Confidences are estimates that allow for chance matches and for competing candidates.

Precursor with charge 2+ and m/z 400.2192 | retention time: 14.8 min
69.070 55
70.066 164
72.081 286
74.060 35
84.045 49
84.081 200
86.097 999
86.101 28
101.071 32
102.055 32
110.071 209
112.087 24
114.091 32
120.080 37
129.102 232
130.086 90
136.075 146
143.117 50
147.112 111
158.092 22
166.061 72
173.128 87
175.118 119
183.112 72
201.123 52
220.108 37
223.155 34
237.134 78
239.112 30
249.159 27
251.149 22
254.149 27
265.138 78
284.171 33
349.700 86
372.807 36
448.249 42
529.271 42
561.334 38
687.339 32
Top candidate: IHTTAEK (likely, 80%)
Peak assignments:
- 74.060: imm. T
- 84.045: imm. E-H2O
- 84.081: imm. K-NH3
- 86.097: imm. L/I
- 102.055: imm. E
- 110.071: imm. H
- 129.102: y1-H2O
- 130.086: y1-NH3
- 147.112: y1
- 223.155: a2
- 251.149: b2
- 448.249: y4

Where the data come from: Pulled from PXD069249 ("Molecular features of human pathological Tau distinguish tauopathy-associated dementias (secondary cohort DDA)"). Sample origin: Homo sapiens. Experimental condition: material: brain tissue, Brodmann area 39; extract: sarkosyl-insoluble fraction; clinical group: corticobasal degeneration. Protein digestion was performed with trypsin. Spectra were recorded on Q Exactive HF using HCD fragmentation.